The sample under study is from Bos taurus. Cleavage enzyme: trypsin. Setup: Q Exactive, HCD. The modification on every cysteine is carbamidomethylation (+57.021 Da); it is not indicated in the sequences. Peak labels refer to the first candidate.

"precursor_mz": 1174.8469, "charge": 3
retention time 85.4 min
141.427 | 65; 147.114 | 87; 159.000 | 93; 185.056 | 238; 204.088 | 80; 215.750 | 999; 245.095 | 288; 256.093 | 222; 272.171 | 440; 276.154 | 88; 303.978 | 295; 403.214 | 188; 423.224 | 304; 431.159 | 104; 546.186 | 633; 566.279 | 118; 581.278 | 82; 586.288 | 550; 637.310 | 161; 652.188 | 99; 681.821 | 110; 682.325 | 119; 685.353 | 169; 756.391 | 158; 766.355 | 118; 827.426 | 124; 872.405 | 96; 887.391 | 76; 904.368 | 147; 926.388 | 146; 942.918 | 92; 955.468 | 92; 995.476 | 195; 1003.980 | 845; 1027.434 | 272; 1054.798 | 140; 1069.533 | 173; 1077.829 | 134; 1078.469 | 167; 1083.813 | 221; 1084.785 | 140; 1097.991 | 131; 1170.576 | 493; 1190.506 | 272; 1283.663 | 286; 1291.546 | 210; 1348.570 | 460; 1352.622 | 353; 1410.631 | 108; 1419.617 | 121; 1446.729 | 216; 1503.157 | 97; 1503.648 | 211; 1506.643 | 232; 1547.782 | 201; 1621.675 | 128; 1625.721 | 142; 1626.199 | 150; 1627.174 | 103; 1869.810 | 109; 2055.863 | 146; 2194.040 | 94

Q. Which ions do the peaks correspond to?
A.
b2-H2O 185.056
b3-H2O 256.093
y2 272.171
y3 403.214
PM(ox)GE internal 431.159
PM(ox)GED internal 546.186
y4 566.279
y5 637.310
y6 766.355
y7 926.388
y8 1027.434
y29³⁺ 1083.813
y9 1190.506
y10 1291.546
y11 1348.570
y24²⁺ 1352.622
y12 1419.617
y27²⁺ 1503.157
y27²⁺ isotope 1503.648
y13 1506.643
y14 1621.675
b30²⁺ 1626.199
y16 1869.810
y18 2055.863

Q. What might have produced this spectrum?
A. DSAPM(ox)GEDPTLSLHSVTFDSAGTYTCEAYMPR
Confidence: 99%
Other candidates: nothing close
Probably mixed in: DLDPTNM(ox)TYITNQAAVYFEK/2 at m/z 1175.55, with y1 147.114, y2 276.154, y3 423.224, y4 586.288, y5 685.353, y6 756.391, y7 827.426, b8 904.368, y9 1069.533, y10 1170.576, y11 1283.663, y12 1446.729, y13 1547.782